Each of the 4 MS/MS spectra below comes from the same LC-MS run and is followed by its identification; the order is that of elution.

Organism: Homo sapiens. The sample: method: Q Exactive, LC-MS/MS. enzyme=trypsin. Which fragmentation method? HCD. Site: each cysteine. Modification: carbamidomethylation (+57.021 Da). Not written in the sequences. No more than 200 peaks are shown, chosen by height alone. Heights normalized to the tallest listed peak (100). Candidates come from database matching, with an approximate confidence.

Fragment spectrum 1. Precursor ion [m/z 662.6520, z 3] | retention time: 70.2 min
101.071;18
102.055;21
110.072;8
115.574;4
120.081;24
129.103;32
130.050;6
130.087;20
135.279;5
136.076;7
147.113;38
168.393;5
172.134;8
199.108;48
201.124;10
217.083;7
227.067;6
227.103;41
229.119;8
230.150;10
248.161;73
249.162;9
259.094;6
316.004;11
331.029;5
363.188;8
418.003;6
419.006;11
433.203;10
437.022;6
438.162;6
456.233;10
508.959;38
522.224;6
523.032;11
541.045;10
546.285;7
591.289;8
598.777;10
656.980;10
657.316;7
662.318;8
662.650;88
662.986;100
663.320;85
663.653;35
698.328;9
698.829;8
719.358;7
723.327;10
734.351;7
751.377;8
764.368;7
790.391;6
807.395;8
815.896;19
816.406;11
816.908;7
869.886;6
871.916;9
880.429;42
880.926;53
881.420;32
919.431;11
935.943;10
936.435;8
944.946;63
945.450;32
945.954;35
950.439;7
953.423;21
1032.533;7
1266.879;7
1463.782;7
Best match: PEEEQRGLQEAQLDDTK (near certain)
Annotation: 662.99 (precursor^3+ isotope), 662.65 (precursor^3+), 663.32 (precursor^3+ 2nd isotope), 248.16 (y(2)), 944.95 (y(16)^2+), 880.93 (y(15)^2+ isotope), 199.11 (a(2)), 880.43 (y(15)^2+), 227.10 (b(2)), 147.11 (y(1)), 663.65 (precursor^3+ 3rd isotope), 945.95 (y(16)^2+ 2nd isotope), 129.10 (y(1)-H2O), 945.45 (y(16)^2+ isotope), 102.06 (immonium E), 130.09 (y(1)-NH3), 815.90 (y(14)^2+), 101.07 (immonium Q), 919.43 (y(8)), 935.94 (y(16)-H2O^2+), 201.12 (int. LD-CO), 598.78 (b(10)^2+), 656.98 (precursor-NH3^3+), 230.15 (y(2)-H2O), 249.16 (y(2) isotope), 698.33 (b(12)^2+), 871.92 (y(15)-NH3^2+), 698.83 (b(12)^2+ isotope), 591.29 (y(5)), 229.12 (int. LD), 807.40 (y(14)-NH3^2+), 751.38 (y(13)^2+), 363.19 (y(3)), 217.08 (int. DT), 657.32 (precursor-NH3^3+ isotope), 719.36 (y(6)), 790.39 (y(7)), 869.89 (b(15)^2+), 259.09 (int. EE)

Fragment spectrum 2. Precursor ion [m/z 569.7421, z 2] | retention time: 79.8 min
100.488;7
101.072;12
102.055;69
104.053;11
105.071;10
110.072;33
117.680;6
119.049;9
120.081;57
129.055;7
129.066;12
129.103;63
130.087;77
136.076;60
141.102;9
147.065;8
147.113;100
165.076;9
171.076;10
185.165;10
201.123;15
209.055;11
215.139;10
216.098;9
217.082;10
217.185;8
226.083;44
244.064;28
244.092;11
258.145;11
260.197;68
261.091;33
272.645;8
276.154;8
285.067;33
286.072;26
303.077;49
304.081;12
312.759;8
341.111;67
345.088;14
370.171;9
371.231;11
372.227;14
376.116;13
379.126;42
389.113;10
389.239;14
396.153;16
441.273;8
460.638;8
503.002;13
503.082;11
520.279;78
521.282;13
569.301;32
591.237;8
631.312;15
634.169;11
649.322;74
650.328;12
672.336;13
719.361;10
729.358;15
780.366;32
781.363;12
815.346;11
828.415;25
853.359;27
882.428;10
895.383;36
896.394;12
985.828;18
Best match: ENDMEMEIK (near certain)
Annotation: 147.11 (y(1)), 520.28 (y(4)), 130.09 (y(1)-NH3), 649.32 (y(5)), 102.06 (a(1)), 260.20 (y(2)), 341.11 (b(3)-H2O), 129.10 (y(1)-H2O), 226.08 (b(2)-H2O), 895.38 (y(7)), 261.09 (int. ME), 780.37 (y(6)), 631.31 (y(5)-H2O), 389.24 (y(3)), 376.12 (int. DME), 521.28 (y(4) isotope), 896.39 (y(7) isotope), 781.36 (y(6) isotope), 650.33 (y(5) isotope), 371.23 (y(3)-H2O), 104.05 (immonium M), 244.09 (b(2)), 216.10 (a(2))

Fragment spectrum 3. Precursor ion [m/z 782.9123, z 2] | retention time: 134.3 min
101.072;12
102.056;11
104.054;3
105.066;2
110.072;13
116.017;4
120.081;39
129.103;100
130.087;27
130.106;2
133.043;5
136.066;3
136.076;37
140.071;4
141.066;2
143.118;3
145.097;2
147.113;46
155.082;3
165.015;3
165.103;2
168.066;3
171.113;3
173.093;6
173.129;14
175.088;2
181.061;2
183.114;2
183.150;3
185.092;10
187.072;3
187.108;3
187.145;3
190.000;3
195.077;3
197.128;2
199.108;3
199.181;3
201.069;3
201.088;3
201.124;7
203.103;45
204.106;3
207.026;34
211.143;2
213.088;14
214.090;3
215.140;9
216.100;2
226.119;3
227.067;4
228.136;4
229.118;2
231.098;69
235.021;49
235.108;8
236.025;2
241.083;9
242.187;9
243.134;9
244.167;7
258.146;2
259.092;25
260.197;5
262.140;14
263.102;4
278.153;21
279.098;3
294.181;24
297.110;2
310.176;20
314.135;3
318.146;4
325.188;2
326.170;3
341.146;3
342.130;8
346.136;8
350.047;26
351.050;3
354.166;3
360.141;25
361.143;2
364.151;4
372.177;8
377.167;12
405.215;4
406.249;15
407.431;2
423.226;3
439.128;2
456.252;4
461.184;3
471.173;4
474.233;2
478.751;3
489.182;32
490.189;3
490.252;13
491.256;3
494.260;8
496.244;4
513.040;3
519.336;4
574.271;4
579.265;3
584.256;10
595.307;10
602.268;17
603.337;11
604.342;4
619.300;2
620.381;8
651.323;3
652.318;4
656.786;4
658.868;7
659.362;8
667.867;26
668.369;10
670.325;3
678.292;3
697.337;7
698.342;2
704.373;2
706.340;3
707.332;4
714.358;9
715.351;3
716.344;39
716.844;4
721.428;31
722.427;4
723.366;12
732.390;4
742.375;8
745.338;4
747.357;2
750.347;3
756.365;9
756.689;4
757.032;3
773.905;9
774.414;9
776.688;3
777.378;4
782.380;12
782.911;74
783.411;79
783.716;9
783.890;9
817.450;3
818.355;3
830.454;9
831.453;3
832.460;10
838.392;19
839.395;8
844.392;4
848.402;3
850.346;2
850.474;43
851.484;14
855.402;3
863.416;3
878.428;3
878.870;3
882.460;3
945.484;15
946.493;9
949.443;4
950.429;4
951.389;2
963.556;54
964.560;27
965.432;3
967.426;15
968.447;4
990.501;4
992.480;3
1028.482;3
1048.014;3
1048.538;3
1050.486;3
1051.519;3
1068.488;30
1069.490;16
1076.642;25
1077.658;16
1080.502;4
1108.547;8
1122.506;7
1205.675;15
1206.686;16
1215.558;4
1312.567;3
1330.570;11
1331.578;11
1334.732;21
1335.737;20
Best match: TEEELLETTLKMK (near certain)
Annotation: 129.10 (y(1)-H2O), 783.41 (precursor^2+ isotope), 782.91 (precursor^2+), 231.10 (b(2)), 963.56 (y(8)), 147.11 (y(1)), 203.10 (a(2)), 850.47 (y(7)), 489.18 (b(4)), 721.43 (y(6)), 964.56 (y(8) isotope), 130.09 (y(1)-NH3), 667.87 (y(11)^2+), 259.09 (int. EE), 360.14 (b(3)), 1076.64 (y(9)), 1334.73 (y(11)), 278.15 (y(2)), 1335.74 (y(11) isotope), 602.27 (b(5)), 1206.69 (y(10) isotope), 406.25 (y(3)), 1205.68 (y(10)), 851.48 (y(7) isotope), 213.09 (b(2)-H2O), 102.06 (immonium E), 603.34 (y(10)^2+), 584.26 (b(5)-H2O), 832.46 (y(7)-H2O), 668.37 (y(11)^2+ isotope), 773.91 (precursor-H2O^2+), 215.14 (int. TL), 242.19 (int. LK), 243.13 (int. EL), 241.08 (int. EE-H2O), 372.18 (int. EEL), 620.38 (y(5)), 342.13 (b(3)-H2O), 659.36 (y(11)-NH3^2+), 697.34 (b(6)-H2O), 658.87 (y(11)-H2O^2+), 574.27 (a(5)), 732.39 (y(12)^2+), 722.43 (y(6) isotope), 519.34 (y(4)), 471.17 (b(4)-H2O), 844.39 (b(7)), 715.35 (b(6)), 1028.48 (b(9)-H2O), 104.05 (immonium M), 490.19 (b(4) isotope), 204.11 (a(2) isotope), 187.15 (int. TL-CO), 354.17 (int. EEL-H2O), 214.09 (b(2)-H2O isotope), 698.34 (b(6)-H2O isotope), 361.14 (b(3) isotope), 130.11 (y(1)-H2O isotope), 197.13 (int. TL-H2O)

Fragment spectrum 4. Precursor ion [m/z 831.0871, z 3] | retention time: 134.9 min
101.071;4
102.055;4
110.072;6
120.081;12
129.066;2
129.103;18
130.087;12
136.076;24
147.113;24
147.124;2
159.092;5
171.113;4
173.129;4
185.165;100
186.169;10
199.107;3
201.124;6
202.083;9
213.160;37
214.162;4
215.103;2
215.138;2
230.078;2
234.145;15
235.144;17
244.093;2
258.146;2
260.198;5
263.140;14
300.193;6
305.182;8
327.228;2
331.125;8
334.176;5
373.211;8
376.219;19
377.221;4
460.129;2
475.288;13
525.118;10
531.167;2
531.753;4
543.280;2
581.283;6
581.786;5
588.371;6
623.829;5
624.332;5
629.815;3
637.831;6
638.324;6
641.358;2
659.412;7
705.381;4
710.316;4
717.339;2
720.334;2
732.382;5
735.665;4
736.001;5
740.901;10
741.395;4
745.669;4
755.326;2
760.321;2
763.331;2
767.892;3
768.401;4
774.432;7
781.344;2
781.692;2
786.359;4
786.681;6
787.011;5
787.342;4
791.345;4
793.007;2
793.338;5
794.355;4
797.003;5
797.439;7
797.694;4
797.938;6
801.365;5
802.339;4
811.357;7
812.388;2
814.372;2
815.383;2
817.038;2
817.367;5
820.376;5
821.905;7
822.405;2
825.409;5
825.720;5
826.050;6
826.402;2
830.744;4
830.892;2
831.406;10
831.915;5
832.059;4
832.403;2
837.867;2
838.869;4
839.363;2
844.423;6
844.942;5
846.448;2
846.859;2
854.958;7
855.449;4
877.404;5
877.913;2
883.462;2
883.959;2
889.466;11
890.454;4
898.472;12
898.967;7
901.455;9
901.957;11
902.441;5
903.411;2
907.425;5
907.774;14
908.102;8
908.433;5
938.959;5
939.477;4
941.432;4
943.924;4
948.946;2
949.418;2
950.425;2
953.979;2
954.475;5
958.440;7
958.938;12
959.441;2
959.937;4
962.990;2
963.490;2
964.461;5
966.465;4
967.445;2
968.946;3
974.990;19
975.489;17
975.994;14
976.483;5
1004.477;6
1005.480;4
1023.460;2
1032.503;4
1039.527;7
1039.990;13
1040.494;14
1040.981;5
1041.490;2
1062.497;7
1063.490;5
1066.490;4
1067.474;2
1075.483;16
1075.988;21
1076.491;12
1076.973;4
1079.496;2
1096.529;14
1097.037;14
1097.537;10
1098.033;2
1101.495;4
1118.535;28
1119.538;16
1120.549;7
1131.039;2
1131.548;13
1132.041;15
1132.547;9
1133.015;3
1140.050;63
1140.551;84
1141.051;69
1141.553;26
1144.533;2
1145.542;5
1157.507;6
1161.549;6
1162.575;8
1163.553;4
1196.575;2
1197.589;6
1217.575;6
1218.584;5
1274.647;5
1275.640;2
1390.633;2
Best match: VISNEFNSRNLVNDDDAIVAASK (near certain)
Annotation: 185.17 (a(2)), 1140.55 (y(21)^2+ isotope), 1141.05 (y(21)^2+ 2nd isotope), 1140.05 (y(21)^2+), 213.16 (b(2)), 1118.54 (y(11)), 1141.55 (y(21)^2+ 3rd isotope), 147.11 (y(1)), 376.22 (y(4)), 974.99 (y(18)^2+), 129.10 (y(1)-H2O), 975.49 (y(18)^2+ isotope), 1119.54 (y(11) isotope), 234.15 (y(2)), 1132.04 (y(21)-NH3^2+ isotope), 975.99 (y(18)^2+ 2nd isotope), 1096.53 (y(20)^2+), 1097.04 (y(20)^2+ isotope), 475.29 (y(5)), 1131.55 (y(21)-NH3^2+), 130.09 (y(1)-NH3), 120.08 (immonium F), 889.47 (y(9)), 901.96 (y(17)^2+ isotope), 186.17 (a(2) isotope), 1097.54 (y(20)^2+ 2nd isotope), 901.46 (y(17)^2+), 202.08 (int. SN), 1132.55 (y(21)-NH3^2+ 2nd isotope), 305.18 (y(3)), 331.13 (int. SNE), 659.41 (y(7)), 1120.55 (y(11) 2nd isotope), 774.43 (y(8)), 300.19 (b(3)), 581.28 (b(10)^2+), 1004.48 (y(10)), 1161.55 (b(10)), 588.37 (y(6)), 201.12 (int. IS), 637.83 (b(11)^2+), 844.42 (y(16)^2+), 581.79 (b(10)^2+ isotope), 1274.65 (b(11)), 825.41 (precursor-NH3^3+), 102.06 (immonium E), 214.16 (b(2) isotope), 1005.48 (y(10) isotope), 966.47 (y(18)-NH3^2+), 1101.50 (y(11)-NH3), 173.13 (int. IS-CO), 171.11 (int. VA), 943.92 (b(17)-NH3^2+), 377.22 (y(4) isotope), 1144.53 (b(10)-NH3), 543.28 (b(5)), 244.09 (int. NE), 1196.58 (y(22)^2+), 460.13 (int. NDDD), 1131.04 (y(21)-H2O^2+), 1275.64 (b(11) isotope), 230.08 (int. ND), 1098.03 (y(20)^2+ 3rd isotope)